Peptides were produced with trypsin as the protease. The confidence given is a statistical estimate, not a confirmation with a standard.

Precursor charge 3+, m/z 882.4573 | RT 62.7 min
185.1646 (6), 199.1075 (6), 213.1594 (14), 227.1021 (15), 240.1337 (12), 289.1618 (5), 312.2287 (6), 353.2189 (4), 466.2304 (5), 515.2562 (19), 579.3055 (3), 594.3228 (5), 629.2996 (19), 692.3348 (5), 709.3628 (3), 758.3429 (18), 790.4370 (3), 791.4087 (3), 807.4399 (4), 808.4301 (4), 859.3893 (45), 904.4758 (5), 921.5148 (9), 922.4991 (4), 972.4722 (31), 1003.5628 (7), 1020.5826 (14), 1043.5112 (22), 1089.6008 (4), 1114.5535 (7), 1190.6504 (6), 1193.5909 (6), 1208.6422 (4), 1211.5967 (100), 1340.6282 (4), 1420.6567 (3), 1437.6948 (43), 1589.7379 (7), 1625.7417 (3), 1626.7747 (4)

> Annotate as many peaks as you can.
| m/z | ion |
|---|---|
| 185.1646 | a2 |
| 199.1075 | int(TP) |
| 213.1594 | b2 |
| 227.1021 | int(PE) |
| 240.1337 | int(PAA) |
| 289.1618 | y2 |
| 312.2287 | b3 |
| 353.2189 | int(PAAL) |
| 466.2304 | int(PEPAA) |
| 515.2562 | y4 |
| 594.3228 | b7-NH3 |
| 629.2996 | y5 |
| 758.3429 | y6 |
| 859.3893 | y7 |
| 921.5148 | b10 |
| 972.4722 | y8 |
| 1003.5628 | b11-NH3 |
| 1020.5826 | b11 |
| 1043.5112 | y9 |
| 1089.6008 | b12-H2O |
| 1114.5535 | y10 |
| 1190.6504 | b13-H2O |
| 1193.5909 | y11-H2O |
| 1211.5967 | y11 |
| 1420.6567 | y13-NH3 |
| 1437.6948 | y13 |

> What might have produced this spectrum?
VLVANGGPVNVSTPEPAALTENPENR, probability 99%

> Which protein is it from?
Amidophosphoribosyltransferase (SMACR_04380, A0A8S8ZJQ4), residues 510 to 535.